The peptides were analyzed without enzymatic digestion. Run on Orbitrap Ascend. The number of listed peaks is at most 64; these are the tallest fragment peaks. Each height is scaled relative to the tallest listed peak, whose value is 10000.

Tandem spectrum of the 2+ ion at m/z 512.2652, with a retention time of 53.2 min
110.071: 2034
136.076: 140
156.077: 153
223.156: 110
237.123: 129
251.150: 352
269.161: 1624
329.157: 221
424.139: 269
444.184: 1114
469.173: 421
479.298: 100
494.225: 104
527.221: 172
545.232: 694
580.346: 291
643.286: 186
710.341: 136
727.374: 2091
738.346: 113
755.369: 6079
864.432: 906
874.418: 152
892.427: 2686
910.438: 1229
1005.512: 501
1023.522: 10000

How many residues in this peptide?
Length: 9 residues.

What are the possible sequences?
RGDDTPLHL
ID confidence: confident, 99%

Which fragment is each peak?
110.071 = Imm-H; 251.150 = y2-H2O; 269.161 = y2; 329.157 = b3; 444.184 = b4; 479.298 = y4; 527.221 = b5-H2O; 545.232 = b5; 580.346 = y5; 727.374 = a7; 738.346 = b7-NH3; 755.369 = b7; 864.432 = a8; 874.418 = b8-H2O; 892.427 = b8; 1023.522 = p

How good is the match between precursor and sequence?
Theoretical m/z = 512.2645, thus error = +1.3 ppm.

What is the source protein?
Scaffold protein ILK (ILK, Q13418), residues 65 to 73.

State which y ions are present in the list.
y2, y4 and y5.